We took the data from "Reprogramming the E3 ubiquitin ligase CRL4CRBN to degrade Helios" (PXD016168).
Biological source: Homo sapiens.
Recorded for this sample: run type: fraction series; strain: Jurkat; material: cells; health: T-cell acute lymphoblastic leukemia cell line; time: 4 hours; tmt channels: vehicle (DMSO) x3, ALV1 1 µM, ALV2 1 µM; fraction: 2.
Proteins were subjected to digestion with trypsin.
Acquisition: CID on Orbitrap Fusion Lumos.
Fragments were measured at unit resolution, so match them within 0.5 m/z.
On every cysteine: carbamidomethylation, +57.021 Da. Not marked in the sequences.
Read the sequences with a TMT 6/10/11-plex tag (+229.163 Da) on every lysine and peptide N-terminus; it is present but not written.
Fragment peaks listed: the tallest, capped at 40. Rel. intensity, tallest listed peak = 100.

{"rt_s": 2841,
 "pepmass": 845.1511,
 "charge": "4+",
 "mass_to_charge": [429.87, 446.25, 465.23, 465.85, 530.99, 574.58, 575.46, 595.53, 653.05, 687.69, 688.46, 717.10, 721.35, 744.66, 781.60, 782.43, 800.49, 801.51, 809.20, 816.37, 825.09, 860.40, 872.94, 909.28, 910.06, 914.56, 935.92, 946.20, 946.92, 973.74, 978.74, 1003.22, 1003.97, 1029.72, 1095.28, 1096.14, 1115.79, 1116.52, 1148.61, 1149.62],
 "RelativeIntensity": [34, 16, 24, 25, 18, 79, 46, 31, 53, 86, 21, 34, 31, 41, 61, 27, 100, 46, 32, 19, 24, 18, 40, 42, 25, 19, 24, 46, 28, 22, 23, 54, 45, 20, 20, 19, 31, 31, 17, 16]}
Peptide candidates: {"TDSGMHAMEDQESLENPGAPHNPEPTK": "almost certain"}
Formula: C135[13C]8H223N37[15N]2O51S2 | Monoisotopic mass: 3376.5706 Da | Mass error: +1.4 ppm | Intensity explained: 66% | Order not fixed by the main ion series: T1-D2, S3-M5, P17-A19, P20-H21, P23-E24, P25-K27
Annotation:
- 429.87: b6^2
- 446.25: b2
- 465.23: b7^2
- 530.99: b8^2
- 574.58: y3
- 595.53: b9^2
- 653.05: b10^2
- 717.10: b11^2
- 721.35: b5
- 744.66: y12^2
- 781.60: b12^2
- 800.49: y5
- 801.51: y5 13C
- 809.20: y13^2
- 825.09: b13^2
- 860.40: b22^3
- 909.28: y15^2
- 914.56: y6
- 946.20: b15^2
- 973.74: y16^2
- 1003.22: b16^2
- 1095.28: y18^2
- 1115.79: b19^2
- 1148.61: y8
- 1149.62: y8 13C